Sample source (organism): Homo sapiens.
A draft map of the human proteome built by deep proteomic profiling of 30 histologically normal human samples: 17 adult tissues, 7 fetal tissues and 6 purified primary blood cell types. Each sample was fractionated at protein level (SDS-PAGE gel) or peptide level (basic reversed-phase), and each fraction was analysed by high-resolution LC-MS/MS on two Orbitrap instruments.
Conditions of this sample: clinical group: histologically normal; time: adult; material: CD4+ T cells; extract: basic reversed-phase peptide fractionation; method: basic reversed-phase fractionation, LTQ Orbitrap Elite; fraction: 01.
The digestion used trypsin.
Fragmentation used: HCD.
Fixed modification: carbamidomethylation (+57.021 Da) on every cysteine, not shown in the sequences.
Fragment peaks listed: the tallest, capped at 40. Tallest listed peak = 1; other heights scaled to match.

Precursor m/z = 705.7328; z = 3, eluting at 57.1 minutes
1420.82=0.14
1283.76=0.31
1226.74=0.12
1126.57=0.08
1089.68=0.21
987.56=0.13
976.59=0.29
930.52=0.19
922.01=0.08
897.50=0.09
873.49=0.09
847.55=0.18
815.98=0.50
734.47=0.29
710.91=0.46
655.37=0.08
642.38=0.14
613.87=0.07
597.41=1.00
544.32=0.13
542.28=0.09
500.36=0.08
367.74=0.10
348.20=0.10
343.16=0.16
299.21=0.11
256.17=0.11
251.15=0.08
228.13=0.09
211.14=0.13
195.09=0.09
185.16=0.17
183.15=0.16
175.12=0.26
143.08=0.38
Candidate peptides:
- (carb)-VINDPIHGHIELHPLLVR, confident, 99%
PTMs: carbamylation on the N-terminus
Elemental formula: C96H155N29O25
Calculated mass: 2114.1749 Da
Precursor mass error: +0.8 ppm
Bond coverage: 14 of 17
Observed mass: 2114.177 Da
Order not shown by the fragments: P5-I6, L15-V17
Labelled peaks:
143.08 → b1
175.12 → y1
183.15 → internal PI-CO
195.09 → internal HG
211.14 → internal PI
228.13 → internal IN
251.15 → internal IH
256.17 → b2
299.21 → y5++
343.16 → internal IND
348.20 → internal PIH
367.74 → y6++
500.36 → y4
542.28 → internal PIHGH
597.41 → y5
613.87 → y10++
642.38 → y11++
655.37 → internal PIHGHI
710.91 → y12++
734.47 → y6
815.98 → y14++
847.55 → y7
873.49 → y15++
922.01 → y16-NH3++
930.52 → y16++
976.59 → y8
1089.68 → y9
1226.74 → y10
1283.76 → y11
1420.82 → y12